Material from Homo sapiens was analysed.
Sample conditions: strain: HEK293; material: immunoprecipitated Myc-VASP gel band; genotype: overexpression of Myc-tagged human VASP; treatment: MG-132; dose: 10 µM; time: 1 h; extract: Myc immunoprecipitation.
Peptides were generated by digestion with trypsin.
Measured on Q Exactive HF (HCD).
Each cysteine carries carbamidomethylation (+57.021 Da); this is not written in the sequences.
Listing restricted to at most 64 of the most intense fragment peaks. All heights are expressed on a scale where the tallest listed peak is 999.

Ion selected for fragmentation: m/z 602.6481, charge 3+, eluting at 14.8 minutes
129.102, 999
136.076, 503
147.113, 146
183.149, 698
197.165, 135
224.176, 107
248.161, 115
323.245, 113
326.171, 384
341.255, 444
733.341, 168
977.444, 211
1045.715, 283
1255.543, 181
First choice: KLVPLDYGEDDKNATK
Conf.: probable, 90%
Chemical formula: C79H128N20O28 | Mass error: +1.0 ppm | Matched intensity: 75% | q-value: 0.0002 | Protein match: RNA-binding protein 25 (RBM25, P49756) | Position in protein: 711-726 | Species: Homo sapiens
Peak assignments:
y_1-H2O	129.102
imm. Y	136.076
y_1	147.113
b_2-H2O	224.176
y_2	248.161
b_3-H2O	323.245
int. PLD	326.171
b_3	341.255
y_13++	733.341
y_9	977.444
y_11	1255.543